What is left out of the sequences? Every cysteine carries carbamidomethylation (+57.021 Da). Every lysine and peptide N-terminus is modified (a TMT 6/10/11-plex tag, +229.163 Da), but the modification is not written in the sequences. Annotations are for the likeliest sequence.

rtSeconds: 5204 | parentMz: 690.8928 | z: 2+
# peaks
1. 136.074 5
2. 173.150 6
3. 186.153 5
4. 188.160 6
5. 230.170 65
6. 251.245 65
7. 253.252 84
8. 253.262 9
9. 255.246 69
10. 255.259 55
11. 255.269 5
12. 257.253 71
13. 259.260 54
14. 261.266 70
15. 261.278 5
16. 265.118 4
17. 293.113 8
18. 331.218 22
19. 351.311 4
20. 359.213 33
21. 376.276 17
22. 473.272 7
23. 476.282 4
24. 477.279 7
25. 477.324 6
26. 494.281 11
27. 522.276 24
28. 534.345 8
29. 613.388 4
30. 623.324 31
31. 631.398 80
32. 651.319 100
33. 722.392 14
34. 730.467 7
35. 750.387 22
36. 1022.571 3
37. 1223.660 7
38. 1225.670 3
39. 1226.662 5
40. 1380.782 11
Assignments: 376.276 [y1] | 477.324 [y2] | 534.345 [y3] | 631.398 [y4] | 730.467 [y5] | 1022.571 [y7] | 359.213 [b1] | 522.276 [b2] | 651.319 [b3] | 750.387 [b4] | 613.388 [y4-H2O] | 331.218 [a1] | 494.281 [a2] | 623.324 [a3] | 722.392 [a4] | 1380.782 [p] | 136.074 [imm(Y)] | 230.170 [tag ion]
Hits:
* EYEVPGTK (prob. 0.99)
Chemical formula: C57[13C]8H103N11[15N]2O19 | Calculated mass: 1379.7702 Da | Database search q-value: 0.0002 | Protein: Staphylococcal nuclease domain-containing protein 1 (MGAL_10B092222A, A0A8B6CGD1) | Neutral mass: 1379.771 Da | Residues whose order the peaks leave open: none

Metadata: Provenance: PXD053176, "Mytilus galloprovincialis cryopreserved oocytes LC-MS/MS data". Origin (species): Mytilus galloprovincialis. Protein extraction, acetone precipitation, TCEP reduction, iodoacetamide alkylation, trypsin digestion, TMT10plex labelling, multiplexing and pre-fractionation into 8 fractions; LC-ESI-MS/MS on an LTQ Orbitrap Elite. Conditions of this sample: material: oocytes; multiplexed conditions: seawater control, DMSO 1.5 M, ethylene glycol 1.5 M, each cryoprotectant with flash freezing or monitored slow freezing; fraction: 3. Proteolytic enzyme: trypsin. Data acquired on LTQ Orbitrap Elite.